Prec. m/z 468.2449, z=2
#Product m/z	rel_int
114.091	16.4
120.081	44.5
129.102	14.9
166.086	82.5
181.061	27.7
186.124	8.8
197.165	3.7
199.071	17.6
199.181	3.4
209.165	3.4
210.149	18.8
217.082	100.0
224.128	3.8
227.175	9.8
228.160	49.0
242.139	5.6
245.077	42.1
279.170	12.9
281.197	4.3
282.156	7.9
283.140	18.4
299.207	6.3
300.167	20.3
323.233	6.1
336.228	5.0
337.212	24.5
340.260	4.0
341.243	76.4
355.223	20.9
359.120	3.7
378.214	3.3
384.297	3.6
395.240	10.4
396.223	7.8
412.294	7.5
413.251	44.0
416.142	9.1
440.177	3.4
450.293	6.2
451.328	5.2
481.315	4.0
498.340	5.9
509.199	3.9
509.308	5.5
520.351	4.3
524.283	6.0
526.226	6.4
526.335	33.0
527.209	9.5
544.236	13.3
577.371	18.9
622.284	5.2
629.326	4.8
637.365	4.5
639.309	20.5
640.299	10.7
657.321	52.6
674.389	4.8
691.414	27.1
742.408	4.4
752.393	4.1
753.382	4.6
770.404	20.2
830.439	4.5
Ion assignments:
- immonium F, 120.081
- y1, 166.086
- internal-GK, 186.124
- internal-IL-CO, 199.181
- a2, 217.082
- internal-IL, 227.175
- b2, 245.077
- y2, 279.170
- internal-GKI, 299.207
- internal-NGK, 300.167
- b3, 359.120
- internal-GKIL, 412.294
- internal-NGKI, 413.251
- b4, 416.142
- y4, 520.351
- b5-H2O, 526.226
- b5-NH3, 527.209
- b5, 544.236
- y5, 577.371
- a6, 629.326
- b6-H2O, 639.309
- b6-NH3, 640.299
- b6, 657.321
- y6-NH3, 674.389
- y6, 691.414
- a7, 742.408
- b7-H2O, 752.393
- b7-NH3, 753.382
- b7, 770.404
Matches: {"DENGKILF": 0.99}
Explained intensity: 58%
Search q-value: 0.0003

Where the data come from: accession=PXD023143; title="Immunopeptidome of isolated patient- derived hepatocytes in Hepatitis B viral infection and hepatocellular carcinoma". The biological source of the sample is Homo sapiens. Experimental condition: extract: HLA-I bound peptides (immunoprecipitation). Was there a digestion step? No, the peptides were measured without protease treatment. Fragment spectra were generated by HCD and measured on Orbitrap Fusion Lumos.